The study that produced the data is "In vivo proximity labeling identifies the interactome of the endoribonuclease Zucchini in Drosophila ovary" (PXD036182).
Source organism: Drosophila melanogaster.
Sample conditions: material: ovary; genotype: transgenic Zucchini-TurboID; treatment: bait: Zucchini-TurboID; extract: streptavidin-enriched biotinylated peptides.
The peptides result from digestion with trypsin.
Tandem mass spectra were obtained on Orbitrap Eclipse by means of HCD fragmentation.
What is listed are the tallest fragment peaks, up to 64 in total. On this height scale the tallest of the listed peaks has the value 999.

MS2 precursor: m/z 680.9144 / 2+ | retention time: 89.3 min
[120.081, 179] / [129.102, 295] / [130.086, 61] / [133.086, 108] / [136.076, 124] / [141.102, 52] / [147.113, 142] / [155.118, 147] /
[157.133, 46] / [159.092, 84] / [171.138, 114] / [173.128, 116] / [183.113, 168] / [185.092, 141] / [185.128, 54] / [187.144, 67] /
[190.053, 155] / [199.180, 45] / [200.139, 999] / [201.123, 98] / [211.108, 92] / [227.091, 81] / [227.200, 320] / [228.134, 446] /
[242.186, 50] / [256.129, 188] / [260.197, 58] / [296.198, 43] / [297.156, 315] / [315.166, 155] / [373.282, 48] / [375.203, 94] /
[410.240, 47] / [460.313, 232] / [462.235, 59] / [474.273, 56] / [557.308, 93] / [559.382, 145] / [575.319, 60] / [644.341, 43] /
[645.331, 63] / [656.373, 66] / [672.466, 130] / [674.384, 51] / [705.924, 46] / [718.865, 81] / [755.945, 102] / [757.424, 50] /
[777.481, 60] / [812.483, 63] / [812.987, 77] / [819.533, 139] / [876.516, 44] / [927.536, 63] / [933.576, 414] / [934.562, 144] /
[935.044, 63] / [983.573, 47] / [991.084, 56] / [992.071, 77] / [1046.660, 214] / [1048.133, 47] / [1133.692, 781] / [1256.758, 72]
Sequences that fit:
* NLSINFLVSLLK: 99%
Modifications: none | Molecular formula: C64H109N15O17 | Matched intensity: 63% | Cleavages seen: 10 of 11 | From protein: Large ribosomal subunit protein uL1 (RpL10Ab, Q9VTP4) | Species: Drosophila melanogaster | Peptide ends: one end was not made by the enzyme
Assignments: 120.081 is imm. F | 129.102 is y1-H2O | 130.086 is y1-NH3 | 147.113 is y1 | 173.128 is int(LS-CO) | 183.113 is int(LS-H2O) | 200.139 is a2 | 201.123 is int(LS) | 211.108 is b2-NH3 | 228.134 is b2 | 242.186 is y2-H2O | 260.197 is y2 | 297.156 is b3-H2O | 315.166 is b3 | 373.282 is y3 | 375.203 is int(INF) | 410.240 is b4-H2O | 460.313 is y4 | 462.235 is int(SINF) | 474.273 is int(NFLV) | 559.382 is y5 | 672.466 is y6 | 819.533 is y7 | 933.576 is y8 | 1046.660 is y9 | 1133.692 is y10